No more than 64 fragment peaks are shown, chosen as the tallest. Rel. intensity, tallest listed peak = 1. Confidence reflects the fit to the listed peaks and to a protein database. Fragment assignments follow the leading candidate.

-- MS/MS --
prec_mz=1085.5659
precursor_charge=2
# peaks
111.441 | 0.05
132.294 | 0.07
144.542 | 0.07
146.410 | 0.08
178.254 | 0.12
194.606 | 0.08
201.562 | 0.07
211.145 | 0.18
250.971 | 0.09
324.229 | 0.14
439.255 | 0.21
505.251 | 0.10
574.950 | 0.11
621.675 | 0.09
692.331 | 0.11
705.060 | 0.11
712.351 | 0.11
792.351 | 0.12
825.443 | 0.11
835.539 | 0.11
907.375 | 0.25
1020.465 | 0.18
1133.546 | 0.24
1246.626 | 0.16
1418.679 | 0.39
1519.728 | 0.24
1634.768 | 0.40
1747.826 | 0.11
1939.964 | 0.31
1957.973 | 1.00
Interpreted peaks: y7 at 792.35; y8 at 907.38; y9 at 1020.47; y10 at 1133.55; y11 at 1246.63; y13 at 1418.68; y14 at 1519.73; y15 at 1634.77; y16 at 1747.83; y18 at 1957.97; y18-H2O at 1939.96; internal PL at 211.15; internal PLL at 324.23; internal PLLD at 439.26
Call: LVPLLDTGDIIIDGGNSEYR[Label:13C(6)15N(4)], probability 0.99
Chemical formula: C89[13C]6H154N20[15N]4O33; Mass error: -0.9 ppm; Cleavages seen: 10 of 19; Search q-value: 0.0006; From protein: 6-phosphogluconate dehydrogenase, decarboxylating (PGD, P52209); Taxon: Homo sapiens; Precursor neutral mass: 2169.117 Da

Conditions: Species: Homo sapiens. Sample conditions: strain: Jurkat T cells with heavy-labelled Raji B cells; material: PD-1-OST affinity-purified complexes from cell lysate; extract: Strep-Tactin affinity purification. Enzyme: trypsin. The spectra were recorded on Orbitrap Fusion Lumos. The peak lists were processed by MaxQuant, which moves fragments of known charge to their 1+ m/z.